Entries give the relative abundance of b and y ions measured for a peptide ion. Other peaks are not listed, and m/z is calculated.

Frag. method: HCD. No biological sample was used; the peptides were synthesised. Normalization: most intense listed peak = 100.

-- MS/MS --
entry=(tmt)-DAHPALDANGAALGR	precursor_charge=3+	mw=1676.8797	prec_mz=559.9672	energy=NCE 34
Product m/z,Relative intensity (%),assignment
175.119,6.0,y1
232.140,4.0,y2
277.150,24.0,b3++
325.677,21.0,b4++
345.197,9.0,b1
361.195,62.0,b5++
416.234,24.0,b2
417.737,9.0,b6++
475.251,39.0,b7++
487.299,7.0,y5
510.769,8.0,b8++
544.320,21.0,y6
553.293,100.0,b3
563.304,12.0,y12++
567.791,4.0,b9++
596.301,5.0,b10++
631.820,2.0,b11++
658.363,25.0,y7
721.383,4.0,b5
729.400,33.0,y8
844.427,44.0,y9
957.511,36.0,y10
1028.548,10.0,y11
1125.601,5.0,y12

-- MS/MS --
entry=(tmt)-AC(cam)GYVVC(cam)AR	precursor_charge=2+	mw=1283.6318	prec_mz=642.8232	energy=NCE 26
Product m/z,Relative intensity (%),assignment
175.119,79.0,y1
246.156,18.0,y2
301.207,61.0,b1
406.187,12.0,y3
461.238,26.0,b2
505.255,21.0,y4
518.259,12.0,b3
604.324,10.0,y5
681.323,48.0,b4
780.391,96.0,b5
824.408,33.0,y7
879.460,100.0,b6
984.439,87.0,y8
1039.490,44.0,b7
1110.527,40.0,b8

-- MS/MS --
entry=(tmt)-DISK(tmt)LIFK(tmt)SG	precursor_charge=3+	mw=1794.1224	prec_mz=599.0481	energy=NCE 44
Product m/z,Relative intensity (%),assignment
345.197,100.0,b1
451.789,39.0,b4++
458.281,31.0,b2
508.331,55.0,b5++
520.329,27.0,y3
545.313,19.0,b3
564.873,32.0,b6++
625.915,5.0,y7++
638.407,10.0,b7++
667.398,52.0,y4
669.431,13.0,y8++
725.974,14.0,y9++
780.482,27.0,y5
860.552,16.0,b9++
893.566,21.0,y6
902.571,11.0,b4
1015.655,6.0,b5

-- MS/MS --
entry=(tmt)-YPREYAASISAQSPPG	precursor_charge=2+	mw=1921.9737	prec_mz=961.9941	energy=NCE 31
Product m/z,Relative intensity (%),assignment
173.092,25.0,y2
270.145,100.0,y3
357.177,9.0,y4
393.234,5.0,b1
584.303,2.0,b8++
640.845,4.0,b9++
684.361,8.0,b10++
719.880,9.0,b11++
775.430,2.0,b4
783.909,29.0,b12++
827.425,33.0,b13++
875.952,5.0,b14++
1009.530,1.0,b6
1080.568,1.0,b7
1167.600,2.0,b8
1280.684,2.0,b9
1367.716,2.0,b10
1438.753,4.0,b11
1530.755,2.0,y15
1566.811,7.0,b12
1653.843,12.0,b13

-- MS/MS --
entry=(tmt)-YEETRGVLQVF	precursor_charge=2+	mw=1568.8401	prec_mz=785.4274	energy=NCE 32
Product m/z,Relative intensity (%),assignment
166.086,7.0,y1
265.155,6.0,y2
393.234,11.0,b1
454.737,8.0,b5++
483.248,3.0,b6++
522.276,15.0,b2
532.782,6.0,b7++
589.324,14.0,b8++
651.319,25.0,b3
653.354,100.0,b9++
702.888,75.0,b10++
752.366,2.0,b4
818.488,2.0,y7
908.468,4.0,b5
919.536,34.0,y8
1048.579,21.0,y9
1064.557,5.0,b7
1177.621,28.0,y10
1305.700,11.0,b9

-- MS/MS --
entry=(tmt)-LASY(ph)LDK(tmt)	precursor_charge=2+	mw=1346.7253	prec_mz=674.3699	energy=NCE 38
Product m/z,Relative intensity (%),assignment
343.254,65.0,b1
376.276,100.0,y1
414.291,42.0,b2
467.728,1.0,y5++
491.303,17.0,y2
501.323,17.0,b3
604.387,13.0,y3
744.353,10.0,b4
847.416,5.0,y4
857.437,9.0,b5
934.448,19.0,y5
972.464,35.0,b6
1005.486,27.0,y6

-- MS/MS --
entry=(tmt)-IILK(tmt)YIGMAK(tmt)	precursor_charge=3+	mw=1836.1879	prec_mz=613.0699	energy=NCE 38
Product m/z,Relative intensity (%),assignment
343.254,48.0,b1
376.276,95.0,y1
447.313,47.0,y2
456.338,34.0,b2
463.844,45.0,b4++
545.375,72.0,b5++
569.422,17.0,b3
578.353,13.0,y3
601.917,56.0,b6++
630.428,28.0,b7++
634.894,24.0,y7++
635.375,100.0,y4
691.436,38.0,y8++
695.948,15.0,b8++
731.467,19.0,b9++
747.978,67.0,y9++
748.459,76.0,y5
911.522,31.0,y6

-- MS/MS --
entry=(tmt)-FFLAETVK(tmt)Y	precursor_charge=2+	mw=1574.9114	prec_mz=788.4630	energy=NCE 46
Product m/z,Relative intensity (%),assignment
377.239,96.0,b1
524.307,100.0,b2
539.339,32.0,y2
637.391,58.0,b3
638.407,20.0,y3
708.428,39.0,b4
739.455,10.0,y4
837.471,35.0,b5
868.498,6.0,y5
938.518,14.0,b6
939.535,10.0,y6
1037.587,2.0,b7
1052.619,2.0,y7

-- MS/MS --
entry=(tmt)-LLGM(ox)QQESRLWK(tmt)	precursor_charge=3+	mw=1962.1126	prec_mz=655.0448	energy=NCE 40
Product m/z,Relative intensity (%),assignment
343.254,100.0,b1
376.276,90.0,y1
416.274,12.2,y4++
456.338,51.1,b2
459.790,78.9,y5++
513.360,65.6,b3
524.311,4.4,y6++
562.355,93.3,y2
588.340,8.9,y7++
644.848,5.6,b9++
652.370,20.0,y8++
660.395,11.1,b4
675.439,56.7,y3
701.390,3.3,b10++
754.398,1.1,y10++
788.454,4.4,b5
810.940,1.1,y11++
916.512,2.2,b6
918.572,6.7,y5
1045.555,2.2,b7
1047.615,4.4,y6
1175.673,4.4,y7
1288.688,8.9,b9
1303.732,4.4,y8
1401.772,12.2,b10